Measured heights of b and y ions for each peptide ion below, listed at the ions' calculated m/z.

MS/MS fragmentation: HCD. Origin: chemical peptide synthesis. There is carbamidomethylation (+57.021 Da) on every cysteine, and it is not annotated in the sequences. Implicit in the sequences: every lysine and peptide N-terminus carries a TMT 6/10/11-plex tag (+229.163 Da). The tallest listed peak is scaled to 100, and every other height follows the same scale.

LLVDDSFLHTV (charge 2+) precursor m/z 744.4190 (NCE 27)
110.07 32 imm(H)
219.13 3 y2
343.25 11 b1
352.19 2 y6²⁺
356.19 35 y3
456.34 4 b2
469.28 3 y4
555.41 2 b3
635.36 100 b9²⁺
670.43 9 b4
685.88 88 b10²⁺
703.38 9 y6
785.46 16 b5
818.40 4 y7
872.49 5 b6
1019.56 18 b7
1032.50 2 y9
1132.65 56 b8
1269.70 2 b9

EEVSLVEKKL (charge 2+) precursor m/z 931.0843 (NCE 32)
359.21 40 b1
488.26 62 b2
489.36 24 y2
537.87 7 y5²⁺
587.32 50 b3
594.41 7 y6²⁺
637.93 12 y7²⁺
674.36 26 b4
686.91 14 b8²⁺
687.46 14 y8²⁺
751.98 27 y9²⁺
787.44 34 b5
846.62 45 y3
865.54 100 b9²⁺
886.51 36 b6
975.66 37 y4
1015.55 25 b7
1074.73 26 y5
1187.81 12 y6
1274.84 37 y7
1372.81 8 b8
1373.91 18 y8

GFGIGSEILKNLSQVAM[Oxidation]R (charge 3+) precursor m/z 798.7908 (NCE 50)
175.12 62 y1
287.19 59 b1
434.26 43 b2
491.28 96 b3
604.37 40 b4
661.39 37 b5
730.95 12 b10²⁺
748.42 36 b6
787.97 18 b11²⁺
844.51 5 b12²⁺
877.46 100 b7
888.03 3 b13²⁺
952.06 1 b14²⁺
952.55 2 y15²⁺
990.55 39 b8
1054.59 1 y17²⁺
1103.63 21 b9